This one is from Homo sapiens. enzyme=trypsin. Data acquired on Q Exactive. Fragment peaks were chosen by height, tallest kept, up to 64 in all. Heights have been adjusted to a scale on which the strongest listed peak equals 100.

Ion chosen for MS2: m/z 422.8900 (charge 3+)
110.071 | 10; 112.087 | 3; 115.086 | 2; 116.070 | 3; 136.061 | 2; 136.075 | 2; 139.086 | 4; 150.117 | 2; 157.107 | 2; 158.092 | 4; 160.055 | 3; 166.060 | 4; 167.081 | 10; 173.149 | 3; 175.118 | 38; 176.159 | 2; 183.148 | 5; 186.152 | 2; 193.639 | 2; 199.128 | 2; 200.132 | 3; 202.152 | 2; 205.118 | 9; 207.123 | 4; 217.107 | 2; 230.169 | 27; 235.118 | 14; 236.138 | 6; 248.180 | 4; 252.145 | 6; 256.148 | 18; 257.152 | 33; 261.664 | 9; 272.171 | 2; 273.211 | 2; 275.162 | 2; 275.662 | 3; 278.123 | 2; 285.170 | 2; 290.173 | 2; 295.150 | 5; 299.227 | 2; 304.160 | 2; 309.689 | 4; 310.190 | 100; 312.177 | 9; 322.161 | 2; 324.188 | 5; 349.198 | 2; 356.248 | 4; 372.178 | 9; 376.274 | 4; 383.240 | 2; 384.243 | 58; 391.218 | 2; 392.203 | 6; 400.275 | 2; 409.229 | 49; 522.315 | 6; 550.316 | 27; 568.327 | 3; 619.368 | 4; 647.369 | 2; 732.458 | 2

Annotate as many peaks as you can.
175.118: y1 +R, 312.177: y2 +H, 409.229: y3 +P, 205.118: y3 2+, 522.315: y4 +L, 619.368: y5 +P, 384.243: b2 +[TMT6plex]-PG, 157.107: y1-H2O, 158.092: y1-NH3, 295.150: y2-NH3, 391.218: y3-H2O, 392.203: y3-NH3, 550.316: b4-H3PO4, 647.369: b5-H3PO4, 299.227: a1, 356.248: a2, 207.123: int PH-CO, 235.118: int PH, 110.071: immonium H, 112.087: immonium R-NH3, 230.169: intact tag

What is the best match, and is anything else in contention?
[TMT6plex]-PGPS[Phospho]PLPHR
Reliability: almost certain, 99%

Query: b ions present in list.
b2.

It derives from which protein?
U1 small nuclear ribonucleoprotein 70 kDa (SNRNP70, P08621), residues 223 to 231.

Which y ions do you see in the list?
y1, y2, y3, y4 and y5.